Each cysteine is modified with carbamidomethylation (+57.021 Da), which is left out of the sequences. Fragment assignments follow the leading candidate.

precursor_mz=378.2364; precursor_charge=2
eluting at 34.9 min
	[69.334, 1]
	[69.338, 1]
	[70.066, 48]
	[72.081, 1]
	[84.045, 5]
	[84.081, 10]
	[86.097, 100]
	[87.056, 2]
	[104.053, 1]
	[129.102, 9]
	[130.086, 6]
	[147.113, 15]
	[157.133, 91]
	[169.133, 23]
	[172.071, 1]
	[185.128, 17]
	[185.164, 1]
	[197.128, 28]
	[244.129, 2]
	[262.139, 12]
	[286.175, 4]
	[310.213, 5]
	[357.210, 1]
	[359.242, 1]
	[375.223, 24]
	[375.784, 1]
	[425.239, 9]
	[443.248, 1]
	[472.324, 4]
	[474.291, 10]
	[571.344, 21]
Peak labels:
mz,ion
147.113,y1
262.139,y2
375.223,y3
474.291,y4
571.344,y5
286.175,y5++
185.128,b2
129.102,y1-H2O
130.086,y1-NH3
244.129,y2-H2O
357.210,y3-H2O
157.133,a2
169.133,internal-PV-CO
197.128,internal-PV
310.213,internal-LPV
425.239,internal-PVLD
70.066,immonium P
72.081,immonium V
84.081,immonium K-NH3
86.097,immonium L/I
Sequence: ALPVLDK [very high]
Theoretical neutral mass: 754.4589 Da; Precursor error: -0.9 ppm; Intensity explained: 96%; Protein: Farnesyl diphosphate synthase (ispA, P22939); Residues: 204-210; Observed mass: 754.458 Da

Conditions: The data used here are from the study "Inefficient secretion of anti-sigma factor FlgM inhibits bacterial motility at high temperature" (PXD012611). The specimen is from Escherichia coli. The study compares the proteome and transcriptome of Escherichia coli grown at 37°C and at febrile 42°C to explain why motility drops at high temperature. Proteomes were measured by data-independent acquisition, with a project-specific spectral library built from a pooled peptide sample split into high-pH fractions. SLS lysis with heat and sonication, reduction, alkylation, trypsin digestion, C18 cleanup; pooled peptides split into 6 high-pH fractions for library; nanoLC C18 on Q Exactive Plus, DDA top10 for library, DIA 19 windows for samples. Enzymatic digestion was performed using trypsin.